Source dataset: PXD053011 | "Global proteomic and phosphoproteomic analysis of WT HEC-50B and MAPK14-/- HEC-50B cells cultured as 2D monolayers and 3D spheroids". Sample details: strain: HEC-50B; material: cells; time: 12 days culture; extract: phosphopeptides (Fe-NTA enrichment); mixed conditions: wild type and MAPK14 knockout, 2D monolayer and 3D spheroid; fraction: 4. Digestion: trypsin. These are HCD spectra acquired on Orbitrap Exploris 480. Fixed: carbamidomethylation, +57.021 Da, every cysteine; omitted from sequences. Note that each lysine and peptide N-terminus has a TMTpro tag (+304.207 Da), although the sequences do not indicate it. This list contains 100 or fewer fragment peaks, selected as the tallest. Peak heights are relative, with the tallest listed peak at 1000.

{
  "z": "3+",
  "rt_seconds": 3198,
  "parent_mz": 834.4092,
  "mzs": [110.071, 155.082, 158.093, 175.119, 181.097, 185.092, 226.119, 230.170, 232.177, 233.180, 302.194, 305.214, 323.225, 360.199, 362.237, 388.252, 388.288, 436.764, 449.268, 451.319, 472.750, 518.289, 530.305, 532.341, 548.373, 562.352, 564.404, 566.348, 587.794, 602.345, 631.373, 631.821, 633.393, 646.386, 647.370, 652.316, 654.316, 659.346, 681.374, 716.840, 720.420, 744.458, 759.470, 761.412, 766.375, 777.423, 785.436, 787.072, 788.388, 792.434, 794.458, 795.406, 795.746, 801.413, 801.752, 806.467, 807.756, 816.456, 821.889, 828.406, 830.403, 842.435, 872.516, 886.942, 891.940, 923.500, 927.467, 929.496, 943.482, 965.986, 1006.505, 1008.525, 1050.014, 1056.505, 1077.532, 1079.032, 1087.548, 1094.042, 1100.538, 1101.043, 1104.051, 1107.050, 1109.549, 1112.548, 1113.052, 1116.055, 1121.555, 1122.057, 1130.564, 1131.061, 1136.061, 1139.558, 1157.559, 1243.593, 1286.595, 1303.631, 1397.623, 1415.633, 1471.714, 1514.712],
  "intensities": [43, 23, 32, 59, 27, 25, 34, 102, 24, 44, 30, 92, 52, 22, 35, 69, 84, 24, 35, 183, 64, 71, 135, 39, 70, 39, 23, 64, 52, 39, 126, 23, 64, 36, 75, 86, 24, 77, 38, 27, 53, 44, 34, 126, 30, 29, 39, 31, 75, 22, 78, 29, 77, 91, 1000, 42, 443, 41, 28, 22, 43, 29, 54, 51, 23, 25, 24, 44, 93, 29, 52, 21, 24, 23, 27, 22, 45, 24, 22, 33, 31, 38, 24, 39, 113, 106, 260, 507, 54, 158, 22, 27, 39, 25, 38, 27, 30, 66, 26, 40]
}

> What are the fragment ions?
175.119 → y1
360.199 → y4
530.305 → y6
659.346 → y7
788.388 → y8
472.750 → y9^2
587.794 → y11^2
1303.631 → y12
652.316 → y12^2
716.840 → y13^2
766.375 → y14^2
830.403 → y15^2
886.942 → y16^2
943.482 → y17^2
449.268 → b2
842.435 → b5
158.093 → y1-NH3
927.467 → y9-NH3
1056.505 → y10-NH3
1157.559 → y11-NH3
1286.595 → y12-NH3
1415.633 → y13-NH3
1514.712 → y14-NH3
821.889 → y15-NH3^2
1006.505 → y19-H3PO4^2
518.289 → b3-H3PO4
631.373 → b4-H3PO4
744.458 → b5-H3PO4
872.516 → b6-H3PO4
965.986 → b15-H3PO4^2
801.752 → p-H3PO4^3
828.406 → p-H2O^3
305.214 → intact tag

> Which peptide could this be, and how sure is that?
SGS[+79.9663]LLQVEETEREEGLGAGR
ID confidence: almost certain
Close rivals: none in contention

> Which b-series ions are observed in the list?
b2 and b5.

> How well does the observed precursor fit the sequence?
The m/z should be 834.4116 in theory, so the error is -2.9 ppm.

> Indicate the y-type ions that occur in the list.
y1, y4, y6, y7, y8, y9, y11, y12, y13, y14, y15, y16 and y17.

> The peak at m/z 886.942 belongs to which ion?
The ion at m/z 886.942 is y16^2, corresponding to the last 16 residues (LQVEETEREEGLGAGR), charge 2+.